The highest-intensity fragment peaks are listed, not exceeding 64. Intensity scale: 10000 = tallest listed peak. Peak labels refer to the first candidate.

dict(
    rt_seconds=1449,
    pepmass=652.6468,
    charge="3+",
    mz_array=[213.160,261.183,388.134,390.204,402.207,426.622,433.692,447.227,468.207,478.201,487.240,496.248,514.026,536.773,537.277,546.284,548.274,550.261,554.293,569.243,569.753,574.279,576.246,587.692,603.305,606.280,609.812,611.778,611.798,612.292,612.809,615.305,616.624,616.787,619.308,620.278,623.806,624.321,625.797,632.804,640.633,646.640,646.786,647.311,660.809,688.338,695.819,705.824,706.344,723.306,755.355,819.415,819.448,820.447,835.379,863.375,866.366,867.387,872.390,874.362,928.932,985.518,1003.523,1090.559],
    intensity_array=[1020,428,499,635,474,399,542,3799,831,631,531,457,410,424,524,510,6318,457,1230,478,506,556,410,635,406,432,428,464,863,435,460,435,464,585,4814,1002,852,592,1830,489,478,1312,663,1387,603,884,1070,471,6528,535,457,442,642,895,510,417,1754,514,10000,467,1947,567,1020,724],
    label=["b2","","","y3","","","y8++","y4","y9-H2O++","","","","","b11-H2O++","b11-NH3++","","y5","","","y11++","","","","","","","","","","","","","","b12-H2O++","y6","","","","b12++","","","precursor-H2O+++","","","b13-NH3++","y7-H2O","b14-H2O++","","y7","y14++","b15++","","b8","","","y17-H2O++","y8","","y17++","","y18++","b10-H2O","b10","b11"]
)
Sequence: VLGQLH(cam)GGPSSC(cam)SATGTNR
Match confidence: 70%

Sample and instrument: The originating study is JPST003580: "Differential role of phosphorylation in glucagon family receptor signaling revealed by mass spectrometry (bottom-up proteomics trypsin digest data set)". The biological material was derived from Homo sapiens. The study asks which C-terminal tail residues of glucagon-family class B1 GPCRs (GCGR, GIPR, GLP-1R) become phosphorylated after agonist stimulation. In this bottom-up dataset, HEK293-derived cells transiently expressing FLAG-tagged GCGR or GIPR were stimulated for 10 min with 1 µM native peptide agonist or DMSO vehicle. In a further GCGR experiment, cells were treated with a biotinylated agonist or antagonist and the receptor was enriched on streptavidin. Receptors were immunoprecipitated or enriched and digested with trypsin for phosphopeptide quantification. Sample conditions: strain: FreeStyle 293-F; material: cells; treatment: vehicle (DMSO); time: 10 min. The proteins had been digested by trypsin.